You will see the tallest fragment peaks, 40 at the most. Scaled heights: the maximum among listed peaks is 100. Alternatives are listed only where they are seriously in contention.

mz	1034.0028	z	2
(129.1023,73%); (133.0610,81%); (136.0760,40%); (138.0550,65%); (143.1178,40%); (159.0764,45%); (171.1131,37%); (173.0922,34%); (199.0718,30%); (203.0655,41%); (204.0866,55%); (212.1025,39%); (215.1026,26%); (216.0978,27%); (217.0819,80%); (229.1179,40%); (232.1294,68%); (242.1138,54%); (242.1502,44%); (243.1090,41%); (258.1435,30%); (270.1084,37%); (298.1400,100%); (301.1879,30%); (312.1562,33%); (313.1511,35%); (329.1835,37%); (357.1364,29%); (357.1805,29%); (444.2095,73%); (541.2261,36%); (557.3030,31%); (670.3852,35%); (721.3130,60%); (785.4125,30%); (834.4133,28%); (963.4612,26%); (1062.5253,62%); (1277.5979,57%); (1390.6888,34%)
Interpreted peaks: {"133.0610": "y1", "232.1294": "y2", "203.0655": "b2", "444.2095": "b4", "721.3130": "b6", "963.4612": "b9", "1062.5253": "b10", "1277.5979": "b13", "1390.6888": "b14", "215.1026": "y2-NH3", "298.1400": "b3-H2O", "541.2261": "b5-NH3", "216.0978": "internal-SGA", "242.1502": "internal-GAL", "258.1435": "internal-SAV", "329.1835": "internal-SLQ", "136.0760": "immonium Y"}
Likeliest peptide: DSLQNYKGGVSGALDTASAVN - 90%
Modified residues: none
Chemical formula: C86H139N25O34
Precursor error: -0.3 ppm
Intensity explained: 47%
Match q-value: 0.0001
Precursor neutral mass: 2065.991 Da
Termini: one end was not made by the enzyme

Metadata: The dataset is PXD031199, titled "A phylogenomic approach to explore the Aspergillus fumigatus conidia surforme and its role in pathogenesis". Proteolysis: trypsin. MS/MS acquired on Q Exactive HF.